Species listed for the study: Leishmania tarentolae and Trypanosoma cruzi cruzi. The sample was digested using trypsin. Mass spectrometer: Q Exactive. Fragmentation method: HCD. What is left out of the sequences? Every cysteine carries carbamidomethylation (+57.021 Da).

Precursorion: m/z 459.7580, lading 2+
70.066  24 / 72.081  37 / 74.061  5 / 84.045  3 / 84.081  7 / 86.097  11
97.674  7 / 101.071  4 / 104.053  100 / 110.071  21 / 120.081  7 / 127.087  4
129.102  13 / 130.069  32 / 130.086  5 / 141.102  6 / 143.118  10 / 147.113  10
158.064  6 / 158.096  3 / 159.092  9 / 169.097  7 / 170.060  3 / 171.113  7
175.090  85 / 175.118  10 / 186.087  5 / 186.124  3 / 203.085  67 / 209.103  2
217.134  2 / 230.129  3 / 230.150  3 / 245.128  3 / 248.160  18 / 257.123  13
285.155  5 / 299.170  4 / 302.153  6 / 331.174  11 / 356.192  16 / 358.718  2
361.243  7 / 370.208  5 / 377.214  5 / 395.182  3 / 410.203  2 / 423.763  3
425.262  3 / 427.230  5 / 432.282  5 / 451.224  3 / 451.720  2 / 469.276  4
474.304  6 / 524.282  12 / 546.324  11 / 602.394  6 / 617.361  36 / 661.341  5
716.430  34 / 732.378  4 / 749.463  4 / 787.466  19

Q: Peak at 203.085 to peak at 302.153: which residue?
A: The gap is 99.068, which matches valine (V), residue mass 99.068.

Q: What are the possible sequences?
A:
  MAVANAITK (very high, 99%)

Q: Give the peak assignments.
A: y1 (147.11), y2 (248.16), y3 (361.24), y4 (432.28), y5 (546.32), y6 (617.36), y7 (716.43), y7²⁺ (358.72), y8 (787.47), b2 (203.09), b3 (302.15), y1-H2O (129.10), y1-NH3 (130.09), y2-H2O (230.15), a2 (175.09), int AV-CO (143.12), int AV (171.11), int AN (186.09), int ANA (257.12), int VAN (285.16), int NAI (299.17), int AVAN (356.19), int ANAI (370.21), Imm-V (72.08), Imm-T (74.06), Imm-K-NH3 (84.08), Imm-L/I (86.10), Imm-M (104.05)

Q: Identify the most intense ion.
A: The ion Imm-M accounts for m/z 104.053: the immonium ion of methionine.